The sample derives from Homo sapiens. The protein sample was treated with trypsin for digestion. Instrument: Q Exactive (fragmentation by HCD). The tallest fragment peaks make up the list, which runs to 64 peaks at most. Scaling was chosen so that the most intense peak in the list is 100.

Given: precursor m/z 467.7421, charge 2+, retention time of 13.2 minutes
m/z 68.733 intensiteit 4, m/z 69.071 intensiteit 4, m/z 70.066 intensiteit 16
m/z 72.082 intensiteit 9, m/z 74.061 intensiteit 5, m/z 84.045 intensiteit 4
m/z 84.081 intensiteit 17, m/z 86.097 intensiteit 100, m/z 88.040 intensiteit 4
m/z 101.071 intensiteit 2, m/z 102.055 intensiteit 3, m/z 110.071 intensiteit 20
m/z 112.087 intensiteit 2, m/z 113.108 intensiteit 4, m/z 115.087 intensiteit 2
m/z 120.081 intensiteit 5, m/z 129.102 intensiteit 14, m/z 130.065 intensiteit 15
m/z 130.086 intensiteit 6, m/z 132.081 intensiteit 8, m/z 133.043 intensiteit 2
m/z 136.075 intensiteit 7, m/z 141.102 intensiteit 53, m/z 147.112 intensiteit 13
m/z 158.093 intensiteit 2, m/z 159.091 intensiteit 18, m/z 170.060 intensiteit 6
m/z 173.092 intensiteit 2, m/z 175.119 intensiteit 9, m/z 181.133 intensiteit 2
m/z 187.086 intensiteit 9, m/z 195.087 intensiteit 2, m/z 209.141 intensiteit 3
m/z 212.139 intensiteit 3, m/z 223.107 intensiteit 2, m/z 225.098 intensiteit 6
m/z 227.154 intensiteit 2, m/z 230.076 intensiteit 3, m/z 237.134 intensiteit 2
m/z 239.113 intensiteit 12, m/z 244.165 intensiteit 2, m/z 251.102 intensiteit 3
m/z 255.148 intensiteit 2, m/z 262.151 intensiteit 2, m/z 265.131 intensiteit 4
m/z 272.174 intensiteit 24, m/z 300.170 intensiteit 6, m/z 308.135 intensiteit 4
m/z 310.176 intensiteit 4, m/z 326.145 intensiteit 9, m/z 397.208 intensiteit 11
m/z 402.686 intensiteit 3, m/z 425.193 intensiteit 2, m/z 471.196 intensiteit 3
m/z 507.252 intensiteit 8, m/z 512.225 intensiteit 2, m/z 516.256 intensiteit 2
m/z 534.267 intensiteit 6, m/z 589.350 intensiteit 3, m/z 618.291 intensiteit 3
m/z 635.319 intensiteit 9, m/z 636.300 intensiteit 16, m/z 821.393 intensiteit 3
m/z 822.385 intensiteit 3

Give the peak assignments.
74.061 imm. T; 84.081 imm. K-NH3; 86.097 imm. L/I; 110.071 imm. H; 129.102 y1-H2O; 130.086 y1-NH3; 136.075 imm. Y; 147.112 y1; 159.091 imm. W; 223.107 internal-SY-CO; 225.098 internal-HS; 239.113 internal-TH; 251.102 internal-SY; 272.174 a2; 300.170 b2; 308.135 internal-THS-H2O; 310.176 y2; 326.145 internal-THS; 397.208 y3; 402.686 y6-NH3++; 425.193 internal-WTH; 512.225 internal-WTHS; 516.256 y4-H2O; 534.267 y4; 618.291 y5-NH3; 635.319 y5; 821.393 y6

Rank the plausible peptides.
IWTHSYK, near certain

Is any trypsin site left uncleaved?
There are none.

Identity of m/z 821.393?
The signal at m/z 821.393 is annotated y6: the last 6 residues (WTHSYK), charge 1+.